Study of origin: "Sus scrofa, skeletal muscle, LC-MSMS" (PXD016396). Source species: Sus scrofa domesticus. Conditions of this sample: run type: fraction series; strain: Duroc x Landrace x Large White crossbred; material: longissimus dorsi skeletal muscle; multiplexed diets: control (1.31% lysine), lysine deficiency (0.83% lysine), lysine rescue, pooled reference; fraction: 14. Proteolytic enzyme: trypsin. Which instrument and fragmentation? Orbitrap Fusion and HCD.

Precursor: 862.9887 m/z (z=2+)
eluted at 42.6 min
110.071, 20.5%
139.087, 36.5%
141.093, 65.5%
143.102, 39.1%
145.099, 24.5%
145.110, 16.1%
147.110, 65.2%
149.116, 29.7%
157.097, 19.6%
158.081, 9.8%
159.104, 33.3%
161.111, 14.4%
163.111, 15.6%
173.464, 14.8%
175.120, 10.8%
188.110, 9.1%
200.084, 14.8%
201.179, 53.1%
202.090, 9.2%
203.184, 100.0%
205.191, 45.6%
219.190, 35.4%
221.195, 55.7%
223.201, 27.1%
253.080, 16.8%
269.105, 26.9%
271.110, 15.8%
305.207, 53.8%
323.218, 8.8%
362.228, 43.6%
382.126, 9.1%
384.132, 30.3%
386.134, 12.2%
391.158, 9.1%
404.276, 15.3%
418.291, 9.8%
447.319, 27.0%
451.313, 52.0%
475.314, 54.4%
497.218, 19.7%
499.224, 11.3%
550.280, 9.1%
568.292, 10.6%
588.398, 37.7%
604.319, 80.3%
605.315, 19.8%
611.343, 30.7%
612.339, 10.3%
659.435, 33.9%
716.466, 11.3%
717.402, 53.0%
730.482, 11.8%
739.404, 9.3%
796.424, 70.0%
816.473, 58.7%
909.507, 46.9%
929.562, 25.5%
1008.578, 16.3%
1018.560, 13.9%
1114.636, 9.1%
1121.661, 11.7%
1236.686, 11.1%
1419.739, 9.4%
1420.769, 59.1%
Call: [iTRAQ8plex]-PSDIVIGQC[Carbamidomethyl]K[iTRAQ8plex]
Certainty: 99%
Modifications: an iTRAQ 8-plex tag on the N-terminus, carbamidomethylation on C9 and an iTRAQ 8-plex tag on K10 | Calculated monoisotopic mass: 1723.9752 Da | Intensity explained: 26% | Bond coverage: 8 of 9 | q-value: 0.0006 | Stretches of unproven order: P1-S2
Peak assignments:
y1	451.313
b3	604.319
y2	611.343
b4	717.402
y3	739.404
y4	796.424
b5	816.473
y5	909.507
b6	929.562
y6	1008.578
b8	1114.636
y7	1121.661
y8	1236.686